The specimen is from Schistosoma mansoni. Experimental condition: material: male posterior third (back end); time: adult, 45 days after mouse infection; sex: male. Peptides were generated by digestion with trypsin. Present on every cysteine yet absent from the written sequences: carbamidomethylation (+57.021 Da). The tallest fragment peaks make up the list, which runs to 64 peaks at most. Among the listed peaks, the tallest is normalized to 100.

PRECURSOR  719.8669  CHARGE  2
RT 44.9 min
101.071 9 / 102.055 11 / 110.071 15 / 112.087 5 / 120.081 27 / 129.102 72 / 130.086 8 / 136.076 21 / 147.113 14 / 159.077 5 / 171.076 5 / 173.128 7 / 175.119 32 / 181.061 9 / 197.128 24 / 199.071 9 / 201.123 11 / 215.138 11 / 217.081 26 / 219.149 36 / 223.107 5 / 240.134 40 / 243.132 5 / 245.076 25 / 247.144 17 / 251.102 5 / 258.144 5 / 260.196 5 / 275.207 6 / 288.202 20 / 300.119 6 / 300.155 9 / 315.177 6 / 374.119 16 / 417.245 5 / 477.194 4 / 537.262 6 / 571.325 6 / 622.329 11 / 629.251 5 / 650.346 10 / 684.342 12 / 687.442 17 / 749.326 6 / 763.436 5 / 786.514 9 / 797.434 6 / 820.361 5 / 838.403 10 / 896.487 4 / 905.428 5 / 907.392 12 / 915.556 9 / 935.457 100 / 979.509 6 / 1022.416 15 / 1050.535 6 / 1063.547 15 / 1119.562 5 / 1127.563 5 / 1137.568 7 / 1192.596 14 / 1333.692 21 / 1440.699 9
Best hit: FVEKPSEYVANR
Confidence: 0.99
Mods: none; Monoisotopic mass: 1437.7252 Da; Intensity explained: 34%; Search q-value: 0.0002; Organism: Schistosoma mansoni
Explained peaks:
102.055,imm. E
112.087,imm. R-NH3
120.081,imm. F
136.076,imm. Y
175.119,y1+
219.149,a2+
247.144,b2+
477.194,internal-PSEY
622.329,y5+
838.403,y7+
935.457,y8+
1063.547,y9+
1192.596,y10+